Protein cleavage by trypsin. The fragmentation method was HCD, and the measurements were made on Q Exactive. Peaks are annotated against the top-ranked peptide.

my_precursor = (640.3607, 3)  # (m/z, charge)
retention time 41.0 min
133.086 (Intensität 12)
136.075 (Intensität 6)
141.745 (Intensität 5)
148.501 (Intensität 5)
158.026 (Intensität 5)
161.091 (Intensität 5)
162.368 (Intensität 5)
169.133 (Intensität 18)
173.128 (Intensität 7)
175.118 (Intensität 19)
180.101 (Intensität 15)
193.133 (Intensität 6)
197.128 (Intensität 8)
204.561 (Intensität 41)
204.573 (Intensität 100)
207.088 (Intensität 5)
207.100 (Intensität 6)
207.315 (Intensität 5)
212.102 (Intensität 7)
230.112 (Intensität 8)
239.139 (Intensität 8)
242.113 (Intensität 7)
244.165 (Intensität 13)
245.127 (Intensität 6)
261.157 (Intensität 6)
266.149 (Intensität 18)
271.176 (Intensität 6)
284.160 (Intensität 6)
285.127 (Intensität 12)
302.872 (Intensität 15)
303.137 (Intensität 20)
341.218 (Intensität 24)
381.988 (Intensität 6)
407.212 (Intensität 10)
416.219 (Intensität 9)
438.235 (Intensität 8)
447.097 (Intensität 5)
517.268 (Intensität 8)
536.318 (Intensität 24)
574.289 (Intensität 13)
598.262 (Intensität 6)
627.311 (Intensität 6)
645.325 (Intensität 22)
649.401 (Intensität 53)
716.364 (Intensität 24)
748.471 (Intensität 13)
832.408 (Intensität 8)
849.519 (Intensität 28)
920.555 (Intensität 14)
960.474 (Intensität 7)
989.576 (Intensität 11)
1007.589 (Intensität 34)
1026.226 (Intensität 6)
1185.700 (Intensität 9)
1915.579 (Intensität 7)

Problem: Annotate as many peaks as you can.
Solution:
169.133	int PV-CO
175.118	y1
197.128	int PV
212.102	int TGA-H2O
230.112	int TGA
239.139	b2-CH4SO
261.157	int FL
266.149	int PVS-H2O
271.176	y2-NH3
284.160	int PVS
285.127	b2-H2O
303.137	b2
416.219	b3
517.268	b4
536.318	y4
574.289	b5
627.311	b6-H2O
645.325	b6
649.401	y5
716.364	b7
748.471	y6
849.519	y7
920.555	y8
989.576	y9-H2O
1007.589	y9
1185.700	y11-H2O

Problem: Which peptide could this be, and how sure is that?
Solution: (+42.01)-LM(+15.99)ITGAAPVSATVLTFLR
Certainty: fairly high
Next best: -

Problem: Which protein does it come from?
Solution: Long-chain-fatty-acid--CoA ligase 1 (Acsl1, P41216), residues 431 to 448.

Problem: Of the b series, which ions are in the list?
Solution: b2, b3, b4, b5, b6 and b7.